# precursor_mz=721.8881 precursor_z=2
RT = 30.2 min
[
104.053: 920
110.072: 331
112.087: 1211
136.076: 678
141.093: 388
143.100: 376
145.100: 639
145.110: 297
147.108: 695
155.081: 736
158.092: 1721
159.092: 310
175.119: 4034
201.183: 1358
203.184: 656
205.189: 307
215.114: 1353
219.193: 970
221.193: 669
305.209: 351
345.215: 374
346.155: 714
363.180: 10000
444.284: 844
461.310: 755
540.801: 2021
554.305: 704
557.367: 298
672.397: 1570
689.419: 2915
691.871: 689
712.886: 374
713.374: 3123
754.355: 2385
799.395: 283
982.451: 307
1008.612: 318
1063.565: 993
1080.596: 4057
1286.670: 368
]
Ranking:
* (itraq8)-RIDLYDMGR 0.95
Mods: an iTRAQ 8-plex tag on the N-terminus
Elemental formula: C55[13C]7H103N18[15N]O18S
Intensity explained: 78%
Cleavages seen: 4 of 8
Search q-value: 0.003
From protein: AAA+ ATPase domain-containing protein (PCOR1329_LOCUS67048, A0ABN9WG62)
Position in protein: 125-133
Stretches of unproven order: I2-D3, L4-D6, M7-G8
Marked peaks:
ion	m/z
Imm-M	104.053
Imm-R-NH3	112.087
Imm-Y	136.076
y1-NH3	158.092
y1	175.119
y2-NH3	215.114
tag ion	305.209
y3-NH3	346.155
y3	363.180
b1	461.310
b6^2	540.801
b2-NH3	557.367
b3-NH3	672.397
b3	689.419
p-H2O^2	712.886
p-NH3^2	713.374
y6	754.355
y8	982.451
b6-NH3	1063.565
b6	1080.596

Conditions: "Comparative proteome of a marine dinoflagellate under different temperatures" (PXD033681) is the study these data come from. The sample was sourced from Prorocentrum donghaiense. The study asks how temperature changes the proteome of the marine dinoflagellate Prorocentrum donghaiense. Cultures were acclimated semi-continuously at 19, 22, 25 and 28 °C, and two biological replicates per temperature were combined in one iTRAQ 8-plex set that was fractionated before LC-MS/MS. Recorded for this sample: material: cells; medium: K medium in filtered seawater (30 psu); itraq mix: 19, 22, 25 and 28 °C, two biological replicates each. The digestion used trypsin. How were the spectra acquired? On Q Exactive, using HCD.